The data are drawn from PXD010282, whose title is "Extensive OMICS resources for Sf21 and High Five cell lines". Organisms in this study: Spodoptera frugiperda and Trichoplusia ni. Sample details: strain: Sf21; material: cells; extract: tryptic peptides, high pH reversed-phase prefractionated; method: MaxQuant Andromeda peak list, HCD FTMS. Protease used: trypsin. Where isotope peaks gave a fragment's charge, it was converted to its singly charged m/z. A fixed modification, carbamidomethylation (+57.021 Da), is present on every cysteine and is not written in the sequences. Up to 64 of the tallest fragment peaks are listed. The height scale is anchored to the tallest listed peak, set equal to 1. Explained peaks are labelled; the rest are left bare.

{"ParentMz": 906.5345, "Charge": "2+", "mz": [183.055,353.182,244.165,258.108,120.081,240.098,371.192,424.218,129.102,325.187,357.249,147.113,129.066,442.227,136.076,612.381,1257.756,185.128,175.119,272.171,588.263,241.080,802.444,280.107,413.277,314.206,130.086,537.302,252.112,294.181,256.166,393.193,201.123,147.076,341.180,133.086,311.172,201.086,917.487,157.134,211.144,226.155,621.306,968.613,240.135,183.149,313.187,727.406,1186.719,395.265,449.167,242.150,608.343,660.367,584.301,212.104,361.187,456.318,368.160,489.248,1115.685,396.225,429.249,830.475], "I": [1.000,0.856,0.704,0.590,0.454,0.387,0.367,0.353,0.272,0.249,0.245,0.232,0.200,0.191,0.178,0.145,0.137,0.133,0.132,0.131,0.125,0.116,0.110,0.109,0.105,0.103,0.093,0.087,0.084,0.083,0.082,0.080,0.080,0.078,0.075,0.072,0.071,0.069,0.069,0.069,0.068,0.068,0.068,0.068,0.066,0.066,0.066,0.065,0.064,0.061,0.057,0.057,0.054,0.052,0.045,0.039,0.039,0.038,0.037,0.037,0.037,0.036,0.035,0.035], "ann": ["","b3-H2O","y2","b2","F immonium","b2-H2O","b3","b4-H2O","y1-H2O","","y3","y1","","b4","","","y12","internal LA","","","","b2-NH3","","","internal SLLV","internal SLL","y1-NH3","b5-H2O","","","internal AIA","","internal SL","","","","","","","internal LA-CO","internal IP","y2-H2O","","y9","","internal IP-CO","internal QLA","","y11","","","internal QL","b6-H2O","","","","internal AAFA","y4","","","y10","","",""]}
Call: EQLAIAAFAQSLLVIPK (confidence 99%)
Modified residues: none; Elemental formula: C85H142N20O23; Precursor mass error: -0.7 ppm; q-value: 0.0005